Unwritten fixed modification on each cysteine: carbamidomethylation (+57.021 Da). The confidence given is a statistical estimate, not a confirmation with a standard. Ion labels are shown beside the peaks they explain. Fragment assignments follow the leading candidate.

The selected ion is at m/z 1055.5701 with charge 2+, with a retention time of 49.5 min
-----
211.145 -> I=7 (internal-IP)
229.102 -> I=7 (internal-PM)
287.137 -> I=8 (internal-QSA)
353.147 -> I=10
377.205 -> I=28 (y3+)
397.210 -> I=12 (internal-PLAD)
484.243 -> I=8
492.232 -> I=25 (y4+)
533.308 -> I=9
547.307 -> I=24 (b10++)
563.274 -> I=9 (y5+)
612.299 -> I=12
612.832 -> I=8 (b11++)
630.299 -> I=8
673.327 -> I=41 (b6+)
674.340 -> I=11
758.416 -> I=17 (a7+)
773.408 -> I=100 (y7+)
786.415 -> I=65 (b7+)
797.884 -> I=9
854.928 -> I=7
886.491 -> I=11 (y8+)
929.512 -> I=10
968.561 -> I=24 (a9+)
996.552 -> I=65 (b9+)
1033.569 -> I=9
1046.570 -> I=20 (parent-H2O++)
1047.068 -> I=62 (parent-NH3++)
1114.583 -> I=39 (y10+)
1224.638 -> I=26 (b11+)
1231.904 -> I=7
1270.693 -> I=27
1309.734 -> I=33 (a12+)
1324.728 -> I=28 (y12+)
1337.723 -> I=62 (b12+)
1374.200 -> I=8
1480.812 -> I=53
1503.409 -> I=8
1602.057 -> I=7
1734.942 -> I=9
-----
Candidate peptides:
* RQSATEIPLPMLPLADTEK | very strong, 99%
Modified residues: none
Chemical formula: C92H156N24O30S
Monoisotopic mass: 2109.1140 Da
Mass error: +5.5 ppm
From protein: Septin-1 (SEPTIN1, Q8WYJ6)
Observed mass: 2109.126 Da
Order taken from the database: R1-E6, P8-L9, P13-L14, T17-K19

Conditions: Organism(s): Homo sapiens. Fragmentation by HCD.